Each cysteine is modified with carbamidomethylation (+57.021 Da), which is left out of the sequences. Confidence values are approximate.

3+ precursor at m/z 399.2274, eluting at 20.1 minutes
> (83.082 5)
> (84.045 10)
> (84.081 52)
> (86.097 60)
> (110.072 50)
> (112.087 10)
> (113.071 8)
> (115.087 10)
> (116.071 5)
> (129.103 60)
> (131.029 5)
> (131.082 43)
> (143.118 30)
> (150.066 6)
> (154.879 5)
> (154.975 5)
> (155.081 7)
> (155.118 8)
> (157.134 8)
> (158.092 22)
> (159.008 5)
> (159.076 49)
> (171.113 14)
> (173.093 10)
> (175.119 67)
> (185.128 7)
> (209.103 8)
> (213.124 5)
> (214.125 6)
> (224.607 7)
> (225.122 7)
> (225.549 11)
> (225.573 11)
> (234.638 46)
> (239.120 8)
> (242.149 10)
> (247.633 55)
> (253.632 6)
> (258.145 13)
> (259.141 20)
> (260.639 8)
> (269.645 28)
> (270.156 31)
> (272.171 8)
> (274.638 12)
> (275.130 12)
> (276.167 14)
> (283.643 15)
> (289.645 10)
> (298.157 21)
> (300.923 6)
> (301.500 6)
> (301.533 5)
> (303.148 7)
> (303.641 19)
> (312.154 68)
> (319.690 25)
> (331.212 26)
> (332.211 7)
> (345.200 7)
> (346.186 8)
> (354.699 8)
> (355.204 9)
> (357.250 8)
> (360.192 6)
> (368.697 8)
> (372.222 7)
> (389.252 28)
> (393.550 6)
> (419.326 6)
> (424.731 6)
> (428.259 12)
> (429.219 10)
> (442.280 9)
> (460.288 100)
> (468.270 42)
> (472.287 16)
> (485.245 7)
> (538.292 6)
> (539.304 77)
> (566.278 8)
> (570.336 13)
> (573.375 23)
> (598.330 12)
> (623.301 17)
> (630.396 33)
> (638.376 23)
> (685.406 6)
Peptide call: TGRNHGLAITR
Assignment confidence: firm
Competing matches: none close
Modified residues: none
Formula: C49H86N20O15
Monoisotopic mass: 1194.6582 Da
Error: +1.9 ppm
Organism: Streptomyces peucetius
Measured neutral mass: 1194.660 Da
Residues the ladder does not order: T1-G2
Annotated peaks:
L/I immonium: 86.10
H immonium: 110.07
R-NH3 immonium: 112.09
a2+: 131.08
GL-CO internal: 143.12
LA-CO internal: 157.13
b3++: 158.09
b2+: 159.08
GL internal: 171.11
y1+: 175.12
LA internal: 185.13
GLA internal: 242.15
y2-NH3+: 259.14
b5-H2O++: 274.64
b5-NH3++: 275.13
y2+: 276.17
b5++: 283.64
b6-H2O++: 303.15
b6-NH3++: 303.64
b6++: 312.15
b7++: 368.70
y3-NH3+: 372.22
y3+: 389.25
precursor-NH3+++: 393.55
b4+: 429.22
y4-H2O+: 442.28
y4+: 460.29
y10-NH3++: 539.30
b5+: 566.28
y5+: 573.38
b6+: 623.30
y6+: 630.40

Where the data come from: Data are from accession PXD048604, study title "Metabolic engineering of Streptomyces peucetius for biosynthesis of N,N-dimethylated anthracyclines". The specimen is from Streptomyces peucetius subsp. caesius. The proteins were cleaved with trypsin. Mass spectrometer: Q Exactive HF. Fragmentation method: HCD.